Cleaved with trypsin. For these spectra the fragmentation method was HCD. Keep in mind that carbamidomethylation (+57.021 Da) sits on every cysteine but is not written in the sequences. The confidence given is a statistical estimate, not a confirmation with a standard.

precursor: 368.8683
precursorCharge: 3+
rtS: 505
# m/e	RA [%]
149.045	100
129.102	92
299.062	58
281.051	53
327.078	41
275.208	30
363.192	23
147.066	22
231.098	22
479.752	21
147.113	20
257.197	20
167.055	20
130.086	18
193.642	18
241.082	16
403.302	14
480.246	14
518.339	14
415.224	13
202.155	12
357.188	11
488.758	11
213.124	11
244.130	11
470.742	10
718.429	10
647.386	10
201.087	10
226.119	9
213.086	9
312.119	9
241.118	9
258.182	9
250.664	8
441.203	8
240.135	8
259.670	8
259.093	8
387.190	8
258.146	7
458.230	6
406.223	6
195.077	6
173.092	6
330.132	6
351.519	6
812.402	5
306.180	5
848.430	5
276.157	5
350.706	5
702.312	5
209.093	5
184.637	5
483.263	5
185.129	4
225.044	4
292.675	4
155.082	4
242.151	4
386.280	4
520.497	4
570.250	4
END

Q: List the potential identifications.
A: KEEAEDKKK (99%)

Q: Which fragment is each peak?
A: 129.102 [y1-H2O] | 130.086 [y1-NH3] | 147.113 [y1] | 193.642 [y3-NH3++] | 202.155 [y3++] | 240.135 [b2-H2O] | 241.118 [b2-NH3] | 250.664 [y4-H2O++] | 257.197 [y2-H2O] | 258.146 [b2] | 258.182 [y2-NH3] | 259.670 [y4++] | 275.208 [y2] | 312.119 [internal-EEA-H2O] | 330.132 [internal-EEA] | 350.706 [y6-H2O++] | 363.192 [precursor-NH3+++] | 386.280 [y3-NH3] | 387.190 [b3] | 403.302 [y3] | 415.224 [y7-H2O++] | 441.203 [b4-NH3] | 458.230 [b4] | 470.742 [b8-H2O++] | 479.752 [b8++] | 480.246 [y8-NH3++] | 488.758 [y8++] | 518.339 [y4] | 570.250 [b5-NH3]

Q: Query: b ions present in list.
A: b2, b3, b4 and b8.